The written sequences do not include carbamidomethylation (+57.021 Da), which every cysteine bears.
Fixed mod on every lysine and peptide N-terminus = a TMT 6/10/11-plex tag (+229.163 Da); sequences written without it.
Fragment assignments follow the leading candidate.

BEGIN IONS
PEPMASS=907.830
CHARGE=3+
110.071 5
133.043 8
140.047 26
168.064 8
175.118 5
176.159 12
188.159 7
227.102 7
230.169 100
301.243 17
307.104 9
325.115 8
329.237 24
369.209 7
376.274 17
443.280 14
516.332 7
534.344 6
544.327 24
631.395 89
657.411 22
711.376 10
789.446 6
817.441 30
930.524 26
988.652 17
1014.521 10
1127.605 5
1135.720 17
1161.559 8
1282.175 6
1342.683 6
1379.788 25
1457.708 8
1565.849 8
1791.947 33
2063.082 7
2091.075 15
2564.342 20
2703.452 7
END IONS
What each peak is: 133.043: imm. C(cam), 227.102: int. PE, 230.169: tag ion, 301.243: a1, 329.237: b1, 376.274: y1, 443.280: b2, 516.332: a3, 534.344: y3, 544.327: b3, 631.395: y4, 657.411: b4, 789.446: a5, 817.441: b5, 930.524: b6, 988.652: y5, 1135.720: y6, 1342.683: b10, 1379.788: y8, 1457.708: b11, 1565.849: y10, 1791.947: y12, 2063.082: a14, 2091.075: b14
Top candidate: VNTICLPEADDEFKPGTK
Match probability: 99%
Elemental formula: C112[13C]12H200N25[15N]3O37S; Matched intensity: 78%; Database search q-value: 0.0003; Protein match: Peptidase S1 domain-containing protein (NEMVEDRAFT_v1g85345, A7RKX8); Residues: 112-129; Measured neutral mass: 2720.468 Da; Residues whose order the peaks leave open: P7-E8, A9-D10, G16-T17

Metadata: Taxon: Nematostella vectensis. Sample conditions: material: decellularized mesoglea (extracellular matrix). The enzyme used for digestion was trypsin. The instrument in this experiment was Q Exactive.